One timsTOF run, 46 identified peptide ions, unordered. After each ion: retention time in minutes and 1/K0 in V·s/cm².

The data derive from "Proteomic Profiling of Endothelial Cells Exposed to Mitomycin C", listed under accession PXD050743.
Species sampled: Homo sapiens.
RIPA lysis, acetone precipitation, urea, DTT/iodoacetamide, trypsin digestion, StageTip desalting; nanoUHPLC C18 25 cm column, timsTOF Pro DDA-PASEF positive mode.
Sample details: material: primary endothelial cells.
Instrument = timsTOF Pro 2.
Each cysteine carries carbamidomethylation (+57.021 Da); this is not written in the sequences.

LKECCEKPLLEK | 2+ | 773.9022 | 11.2 min | 1.052
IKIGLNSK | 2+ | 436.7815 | 14.7 min | 0.823
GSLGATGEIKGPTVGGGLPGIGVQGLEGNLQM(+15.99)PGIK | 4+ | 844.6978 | 51.9 min | 1.132
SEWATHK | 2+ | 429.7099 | 6.4 min | 0.767
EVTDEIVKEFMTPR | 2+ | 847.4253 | 49.3 min | 1.158
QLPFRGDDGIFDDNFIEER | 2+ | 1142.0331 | 50.9 min | 1.244
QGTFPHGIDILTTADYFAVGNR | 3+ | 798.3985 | 56.5 min | 1.064
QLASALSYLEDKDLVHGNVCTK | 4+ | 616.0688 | 42.6 min | 0.876
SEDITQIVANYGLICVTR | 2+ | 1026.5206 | 57.5 min | 1.184
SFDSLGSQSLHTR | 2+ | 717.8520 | 19.0 min | 1.078
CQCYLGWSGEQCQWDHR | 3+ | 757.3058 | 30.3 min | 0.990
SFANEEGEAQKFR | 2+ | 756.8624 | 15.1 min | 1.048
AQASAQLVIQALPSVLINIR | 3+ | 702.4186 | 62.2 min | 0.985
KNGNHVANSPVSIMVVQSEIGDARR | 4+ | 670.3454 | 36.2 min | 0.952
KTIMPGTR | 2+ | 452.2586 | 9.0 min | 0.805
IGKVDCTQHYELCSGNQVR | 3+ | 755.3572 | 15.3 min | 0.916
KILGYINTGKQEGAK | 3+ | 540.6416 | 14.6 min | 0.879
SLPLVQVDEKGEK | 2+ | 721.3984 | 23.9 min | 1.063
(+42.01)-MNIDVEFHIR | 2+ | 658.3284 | 50.1 min | 0.987
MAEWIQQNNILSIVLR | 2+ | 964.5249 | 62.1 min | 1.178
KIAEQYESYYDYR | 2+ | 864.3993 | 20.5 min | 1.088
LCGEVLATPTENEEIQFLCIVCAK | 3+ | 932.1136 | 59.4 min | 1.111
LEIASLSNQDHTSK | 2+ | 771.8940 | 19.2 min | 1.108
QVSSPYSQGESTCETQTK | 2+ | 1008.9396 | 10.6 min | 1.125
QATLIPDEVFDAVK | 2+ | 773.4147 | 52.9 min | 1.068
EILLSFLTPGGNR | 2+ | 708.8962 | 56.5 min | 0.986
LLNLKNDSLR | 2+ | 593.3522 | 22.2 min | 0.950
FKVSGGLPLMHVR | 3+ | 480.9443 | 33.7 min | 0.849
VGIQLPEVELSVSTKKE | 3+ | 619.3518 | 45.8 min | 0.902
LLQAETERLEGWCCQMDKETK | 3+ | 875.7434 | 33.9 min | 1.055
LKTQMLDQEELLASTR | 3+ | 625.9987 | 33.6 min | 0.867
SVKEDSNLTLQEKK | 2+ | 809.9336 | 9.7 min | 1.080
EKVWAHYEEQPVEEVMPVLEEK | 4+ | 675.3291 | 43.7 min | 0.952
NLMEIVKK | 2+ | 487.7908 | 20.9 min | 0.833
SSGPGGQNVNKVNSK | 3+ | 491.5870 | 6.3 min | 0.758
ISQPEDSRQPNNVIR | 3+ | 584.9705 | 12.4 min | 0.820
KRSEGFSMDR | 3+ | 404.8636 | 8.2 min | 0.746
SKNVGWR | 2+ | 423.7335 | 7.5 min | 0.794
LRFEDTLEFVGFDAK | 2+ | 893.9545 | 53.5 min | 1.152
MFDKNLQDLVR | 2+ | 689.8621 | 34.3 min | 1.047
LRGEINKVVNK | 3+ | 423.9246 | 9.5 min | 0.745
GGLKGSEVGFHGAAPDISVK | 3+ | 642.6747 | 25.4 min | 0.968
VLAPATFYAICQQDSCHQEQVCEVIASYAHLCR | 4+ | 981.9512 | 55.7 min | 1.168
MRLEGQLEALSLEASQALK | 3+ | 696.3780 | 55.1 min | 0.995
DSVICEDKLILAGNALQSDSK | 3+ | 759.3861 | 42.8 min | 1.031
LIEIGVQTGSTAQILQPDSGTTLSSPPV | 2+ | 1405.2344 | 57.1 min | 1.406